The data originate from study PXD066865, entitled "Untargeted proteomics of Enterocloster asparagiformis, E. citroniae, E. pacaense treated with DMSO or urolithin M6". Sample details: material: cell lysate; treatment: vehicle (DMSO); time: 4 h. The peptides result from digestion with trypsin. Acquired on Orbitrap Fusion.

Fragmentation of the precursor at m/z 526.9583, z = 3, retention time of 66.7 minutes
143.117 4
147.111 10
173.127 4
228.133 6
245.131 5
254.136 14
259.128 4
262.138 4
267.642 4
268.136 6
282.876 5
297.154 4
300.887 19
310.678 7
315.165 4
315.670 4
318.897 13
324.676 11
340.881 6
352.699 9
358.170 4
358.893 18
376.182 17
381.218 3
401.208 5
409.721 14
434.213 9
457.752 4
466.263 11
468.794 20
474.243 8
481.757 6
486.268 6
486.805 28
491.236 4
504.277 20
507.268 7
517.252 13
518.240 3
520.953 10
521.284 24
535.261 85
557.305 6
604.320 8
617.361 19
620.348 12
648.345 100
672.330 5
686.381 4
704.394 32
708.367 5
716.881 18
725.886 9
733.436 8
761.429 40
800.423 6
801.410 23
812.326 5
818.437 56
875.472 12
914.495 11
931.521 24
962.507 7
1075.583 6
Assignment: RYNTLLNSLKNDK
Match probability: 0.99
PTMs: none | Molecular formula: C68H115N21O22 | Matched intensity: 78% | Backbone bonds with an ion: 10 of 12 | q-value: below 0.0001 | Protein's organism: Enterocloster citroniae | Order not fixed by the main ion series: R1-N3
What each peak is: 147.111 y1 +K, 262.138 y2 +D, 376.182 y3 +N, 504.277 y4 +K, 617.361 y5 +L, 704.394 y6 +S, 352.699 y6(2+), 818.437 y7 +N, 409.721 y7(2+), 931.521 y8 +L, 466.263 y8(2+), 434.213 b3 +RYN, 535.261 b4 +T, 268.136 b4(2+), 648.345 b5 +L, 324.676 b5(2+), 761.429 b6 +L, 381.218 b6(2+), 875.472 b7 +N, 962.507 b8 +S, 481.757 b8(2+), 1075.583 b9 +L, 716.881 b12(2+) +KND, 358.170 y3-18, 486.268 y4-18, 686.381 y6-18, 800.423 y7-18, 801.410 y7-17, 401.208 y7-17(2+), 914.495 y8-17, 457.752 y8-17(2+), 517.252 b4-18, 518.240 b4-17, 259.128 b4-18(2+), 315.670 b5-18(2+), 708.367 b12-17(2+), 507.268 a4, 620.348 a5, 733.436 a6, 520.953 p-18(3+), 521.284 p-17(3+), 228.133 int(LN), 297.154 int(LNS-18), 315.165 int(LNS)